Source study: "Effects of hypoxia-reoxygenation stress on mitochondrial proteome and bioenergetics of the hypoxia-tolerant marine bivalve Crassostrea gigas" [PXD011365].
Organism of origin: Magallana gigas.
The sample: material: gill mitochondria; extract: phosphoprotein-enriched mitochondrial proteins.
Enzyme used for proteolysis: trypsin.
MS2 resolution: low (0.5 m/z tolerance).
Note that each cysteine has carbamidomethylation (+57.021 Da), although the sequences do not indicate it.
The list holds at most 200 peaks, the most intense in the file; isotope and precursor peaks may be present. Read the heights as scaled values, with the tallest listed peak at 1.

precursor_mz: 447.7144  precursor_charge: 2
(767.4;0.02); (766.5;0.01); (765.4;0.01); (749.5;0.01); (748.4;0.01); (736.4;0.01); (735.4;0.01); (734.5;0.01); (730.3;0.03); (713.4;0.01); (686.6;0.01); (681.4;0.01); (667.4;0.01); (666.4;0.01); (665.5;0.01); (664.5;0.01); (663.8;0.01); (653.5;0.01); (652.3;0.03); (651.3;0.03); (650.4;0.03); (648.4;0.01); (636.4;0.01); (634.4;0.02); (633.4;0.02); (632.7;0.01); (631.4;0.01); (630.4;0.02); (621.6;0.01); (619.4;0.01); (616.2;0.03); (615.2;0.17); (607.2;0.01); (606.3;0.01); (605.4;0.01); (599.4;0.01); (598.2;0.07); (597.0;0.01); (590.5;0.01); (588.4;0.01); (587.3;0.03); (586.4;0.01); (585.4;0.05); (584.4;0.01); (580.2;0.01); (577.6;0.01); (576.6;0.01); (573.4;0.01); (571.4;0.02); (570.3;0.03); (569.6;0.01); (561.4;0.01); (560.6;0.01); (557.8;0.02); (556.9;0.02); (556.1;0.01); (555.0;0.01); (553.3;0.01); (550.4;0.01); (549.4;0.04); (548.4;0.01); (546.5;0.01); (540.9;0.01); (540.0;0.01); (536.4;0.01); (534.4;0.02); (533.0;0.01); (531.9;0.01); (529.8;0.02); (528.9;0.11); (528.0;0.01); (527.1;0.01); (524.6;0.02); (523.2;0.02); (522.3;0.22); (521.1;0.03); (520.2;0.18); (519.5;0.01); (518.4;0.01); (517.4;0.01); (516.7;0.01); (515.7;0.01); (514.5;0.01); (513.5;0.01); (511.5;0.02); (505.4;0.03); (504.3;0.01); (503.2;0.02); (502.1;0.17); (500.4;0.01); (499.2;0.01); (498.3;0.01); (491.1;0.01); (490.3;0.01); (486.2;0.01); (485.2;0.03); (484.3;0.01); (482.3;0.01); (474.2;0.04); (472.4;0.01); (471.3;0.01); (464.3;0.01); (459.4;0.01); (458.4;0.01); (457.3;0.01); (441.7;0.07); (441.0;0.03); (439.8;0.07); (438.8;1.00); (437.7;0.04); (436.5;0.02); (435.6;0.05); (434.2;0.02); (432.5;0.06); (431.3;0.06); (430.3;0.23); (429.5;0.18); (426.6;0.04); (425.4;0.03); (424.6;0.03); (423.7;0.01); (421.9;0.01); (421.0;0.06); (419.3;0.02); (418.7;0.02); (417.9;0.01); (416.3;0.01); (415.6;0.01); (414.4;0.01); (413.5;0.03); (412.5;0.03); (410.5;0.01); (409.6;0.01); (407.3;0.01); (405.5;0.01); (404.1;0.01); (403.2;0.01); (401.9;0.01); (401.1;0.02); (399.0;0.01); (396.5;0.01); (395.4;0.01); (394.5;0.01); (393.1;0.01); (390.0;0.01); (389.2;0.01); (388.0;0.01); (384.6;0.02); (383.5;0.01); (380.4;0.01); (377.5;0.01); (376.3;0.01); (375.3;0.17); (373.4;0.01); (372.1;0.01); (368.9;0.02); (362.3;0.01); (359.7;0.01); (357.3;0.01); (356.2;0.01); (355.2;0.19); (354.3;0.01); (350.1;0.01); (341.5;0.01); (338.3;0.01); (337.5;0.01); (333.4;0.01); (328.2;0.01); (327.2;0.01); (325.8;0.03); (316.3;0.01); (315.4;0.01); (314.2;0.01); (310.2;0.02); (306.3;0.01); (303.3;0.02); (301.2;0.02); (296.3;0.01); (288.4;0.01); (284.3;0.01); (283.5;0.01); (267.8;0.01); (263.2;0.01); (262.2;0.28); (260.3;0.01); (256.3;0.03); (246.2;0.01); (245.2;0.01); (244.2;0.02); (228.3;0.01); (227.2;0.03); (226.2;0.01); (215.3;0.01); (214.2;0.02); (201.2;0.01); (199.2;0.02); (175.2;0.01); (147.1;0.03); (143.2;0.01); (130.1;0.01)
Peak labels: 147.1 y1, 262.2 y2, 375.3 y3, 522.3 y4, 650.4 y5, 520.2 b4, 244.2 y2-H2O, 505.4 y4-NH3, 227.2 b2-H2O, 355.2 b3-H2O, 502.1 b4-H2O, 615.2 b5-H2O, 730.3 b6-H2O, 438.8 parent-H2O++, 356.2 b3-H2O M+1, 376.3 y3 M+1, 521.1 b4 M+1, 523.2 y4 M+1
Best candidate: EDQFLDK, probability 0.99
Mass error: +1.3 ppm | Bond coverage: 5 of 6 | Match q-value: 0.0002 | Measured neutral mass: 893.414 Da